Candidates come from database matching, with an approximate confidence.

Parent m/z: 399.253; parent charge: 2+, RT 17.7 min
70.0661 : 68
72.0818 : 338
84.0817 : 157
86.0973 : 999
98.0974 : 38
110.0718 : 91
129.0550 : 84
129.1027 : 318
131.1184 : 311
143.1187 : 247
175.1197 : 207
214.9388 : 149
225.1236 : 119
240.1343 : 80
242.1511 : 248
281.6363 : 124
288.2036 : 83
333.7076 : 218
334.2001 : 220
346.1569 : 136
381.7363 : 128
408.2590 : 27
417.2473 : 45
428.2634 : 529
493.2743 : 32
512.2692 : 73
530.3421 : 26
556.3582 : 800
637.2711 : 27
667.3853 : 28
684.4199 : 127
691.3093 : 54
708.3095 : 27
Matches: {"IQKGPVR": 0.90}
PTMs: none | Formula: C35H64N12O9 | Calculated monoisotopic mass: 796.4919 Da | Explained intensity: 62% | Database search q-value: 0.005 | Source protein: 40S ribosomal protein S17, putative (PF3D7_1242700, Q8I502) | Location: 61-67 | Residues the ladder does not order: G4-V6
Peak annotations: 175.1197 y1 | 428.2634 y4 | 556.3582 y5 | 684.4199 y6 | 242.1511 b2 | 667.3853 y6-NH3 | 334.2001 y6-NH3++ | 225.1236 b2-NH3 | 70.0661 imm. P | 72.0818 imm. V | 84.0817 imm. K-NH3 | 86.0973 imm. L/I

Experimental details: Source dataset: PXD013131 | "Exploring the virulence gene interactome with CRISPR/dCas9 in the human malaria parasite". Sample: Plasmodium falciparum 3D7. Experimental condition: strain: 3D7. The digestion used trypsin. The spectra come from Q Exactive HF-X, and fragmentation was by HCD.